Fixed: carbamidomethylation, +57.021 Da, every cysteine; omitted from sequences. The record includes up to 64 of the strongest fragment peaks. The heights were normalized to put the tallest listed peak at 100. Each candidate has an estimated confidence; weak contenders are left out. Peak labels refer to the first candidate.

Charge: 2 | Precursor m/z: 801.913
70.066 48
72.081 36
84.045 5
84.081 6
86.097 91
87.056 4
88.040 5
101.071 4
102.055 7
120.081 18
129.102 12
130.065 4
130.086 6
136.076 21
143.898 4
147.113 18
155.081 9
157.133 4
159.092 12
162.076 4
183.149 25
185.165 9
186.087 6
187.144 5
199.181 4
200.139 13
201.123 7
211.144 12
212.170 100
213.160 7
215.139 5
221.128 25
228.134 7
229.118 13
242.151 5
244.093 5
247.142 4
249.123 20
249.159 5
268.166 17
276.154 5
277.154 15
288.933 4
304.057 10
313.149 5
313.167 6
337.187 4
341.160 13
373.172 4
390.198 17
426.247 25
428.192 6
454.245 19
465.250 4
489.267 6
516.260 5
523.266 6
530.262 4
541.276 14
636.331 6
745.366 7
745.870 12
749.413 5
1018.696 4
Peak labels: {"y1": 147.11, "y2": 276.15, "y3": 390.20, "y4": 489.27, "y5": 636.33, "y6": 749.41, "y13 2+": 745.37, "b2": 211.14, "b3": 268.17, "b4": 454.25, "b5": 541.28, "y1-H2O": 129.10, "y1-NH3": 130.09, "y3-NH3": 373.17, "b5-H2O": 523.27, "a2": 183.15, "a4": 426.25, "int(PG)": 155.08, "int(DI-CO)": 201.12, "int(DI)": 229.12, "int(NE)": 244.09, "int(FV)": 247.14, "int(PGW)": 341.16, "int(PGWS)": 428.19, "imm. P": 70.07, "imm. V": 72.08, "imm. E-H2O": 84.05, "imm. K-NH3": 84.08, "imm. L/I": 86.10, "imm. N": 87.06, "imm. D": 88.04, "imm. E": 102.06, "imm. F": 120.08, "imm. W": 159.09, "y13 2+ 13C": 745.87}
Peptide call: LPGWSPTDIFVNEK, 99%
PTMs: none | Formula: C75H111N17O22 | Monoisotopic mass: 1601.8090 Da | Source protein: Chlorophyll synthesis pathway protein BchC (CNAG_01558, J9VU15) | Location: 274-287 | Measured neutral mass: 1601.811 Da

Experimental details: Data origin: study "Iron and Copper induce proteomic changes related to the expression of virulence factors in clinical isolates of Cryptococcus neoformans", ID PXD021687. Biological source: Cryptococcus neoformans VNI. The proteins underwent trypsin digestion. Acquired on Q Exactive HF.